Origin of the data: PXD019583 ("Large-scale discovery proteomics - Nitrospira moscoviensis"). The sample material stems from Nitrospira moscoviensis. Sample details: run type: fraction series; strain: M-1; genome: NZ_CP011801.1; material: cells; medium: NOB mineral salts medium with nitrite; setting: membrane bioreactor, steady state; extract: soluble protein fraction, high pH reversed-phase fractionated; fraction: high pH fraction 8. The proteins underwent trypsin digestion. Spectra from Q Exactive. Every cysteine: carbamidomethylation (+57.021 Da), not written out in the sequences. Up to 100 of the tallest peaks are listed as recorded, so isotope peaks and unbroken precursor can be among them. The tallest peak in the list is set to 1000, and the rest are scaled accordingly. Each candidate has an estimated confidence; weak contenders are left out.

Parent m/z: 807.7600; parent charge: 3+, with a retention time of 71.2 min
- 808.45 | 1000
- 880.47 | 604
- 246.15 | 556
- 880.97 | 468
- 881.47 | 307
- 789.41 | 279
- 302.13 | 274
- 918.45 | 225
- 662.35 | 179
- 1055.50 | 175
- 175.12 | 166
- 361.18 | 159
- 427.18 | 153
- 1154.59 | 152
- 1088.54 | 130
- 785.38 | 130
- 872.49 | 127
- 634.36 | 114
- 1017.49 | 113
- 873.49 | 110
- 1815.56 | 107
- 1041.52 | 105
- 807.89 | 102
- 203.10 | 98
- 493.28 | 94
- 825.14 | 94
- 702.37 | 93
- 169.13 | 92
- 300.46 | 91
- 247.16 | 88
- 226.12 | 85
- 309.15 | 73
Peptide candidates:
- KAYDALPPGGALIVHESLIDDAR [90%]
Modifications: none; Formula: C108H173N29O34; Precursor error: -4.9 ppm; Explained intensity: 57%; Cleavages seen: 10 of 22; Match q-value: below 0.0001; Protein match: Tetracenomycin polyketide synthesis 8-O-methyl transferase TcmO (tcmO, A0A0K2GC41); Observed mass: 2420.258 Da; Residues whose order the peaks leave open: K1-L6, P7-A11, L18-D20
Assignments: [(175.12, "y1"), (246.15, "y2"), (247.16, "y2+i"), (309.15, "internal PPGG"), (361.18, "y3"), (634.36, "b13^2"), (662.35, "b6"), (702.37, "y6"), (789.41, "y7"), (880.47, "y17^2"), (880.97, "y17^2+i"), (881.47, "y17^2+2i"), (918.45, "y8"), (1041.52, "b11"), (1055.50, "y9"), (1154.59, "y10")]